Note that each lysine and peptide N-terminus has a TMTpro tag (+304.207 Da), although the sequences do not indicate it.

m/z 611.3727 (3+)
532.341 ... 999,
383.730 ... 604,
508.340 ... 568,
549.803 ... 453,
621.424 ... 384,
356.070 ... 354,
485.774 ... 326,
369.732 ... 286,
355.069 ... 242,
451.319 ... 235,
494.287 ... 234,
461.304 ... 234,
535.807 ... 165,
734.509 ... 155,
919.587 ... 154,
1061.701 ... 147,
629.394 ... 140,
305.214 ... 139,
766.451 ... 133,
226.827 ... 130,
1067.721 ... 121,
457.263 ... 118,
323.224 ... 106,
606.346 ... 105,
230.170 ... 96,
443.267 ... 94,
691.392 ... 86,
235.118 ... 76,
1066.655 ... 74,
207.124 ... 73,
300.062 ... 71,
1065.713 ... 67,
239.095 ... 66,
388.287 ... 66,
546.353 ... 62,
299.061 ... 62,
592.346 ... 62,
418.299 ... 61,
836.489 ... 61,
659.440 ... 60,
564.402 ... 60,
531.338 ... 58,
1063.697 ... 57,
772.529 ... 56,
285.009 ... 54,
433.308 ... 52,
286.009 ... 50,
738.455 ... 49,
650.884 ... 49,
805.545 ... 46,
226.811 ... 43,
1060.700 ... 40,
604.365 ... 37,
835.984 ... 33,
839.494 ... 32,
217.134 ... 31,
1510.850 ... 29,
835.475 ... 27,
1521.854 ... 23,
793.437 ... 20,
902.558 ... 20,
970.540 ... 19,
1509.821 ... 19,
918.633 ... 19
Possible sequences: {"GVAPHFGQLLGK": 0.99}
Formula: C73[13C]14H140N18[15N]4O20; Cleavages seen: 10 of 11; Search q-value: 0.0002; Neutral mass: 1831.096 Da
Assignments: y1 (451.319), y2 (508.340), y3 (621.424), y4 (734.509), y6 (919.587), y7 (1066.655), y9^2+ (650.884), b2 (461.304), b3 (532.341), b4 (629.394), b5 (766.451), b5^2+ (383.730), b6^2+ (457.263), b7 (970.540), b7^2+ (485.774), b8^2+ (549.803), b9^2+ (606.346), b11^2+ (691.392), y6-NH3 (902.558), a2 (433.308), a5 (738.455), int PH-CO (207.124), int PH (235.118), cleaved tag (305.214)

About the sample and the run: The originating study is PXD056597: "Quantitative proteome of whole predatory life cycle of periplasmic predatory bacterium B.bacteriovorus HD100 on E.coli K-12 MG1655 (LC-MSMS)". This sample is of Bdellovibrio bacteriovorus HD100 origin. For digestion, trypsin was used. Instrument: Orbitrap Fusion Lumos.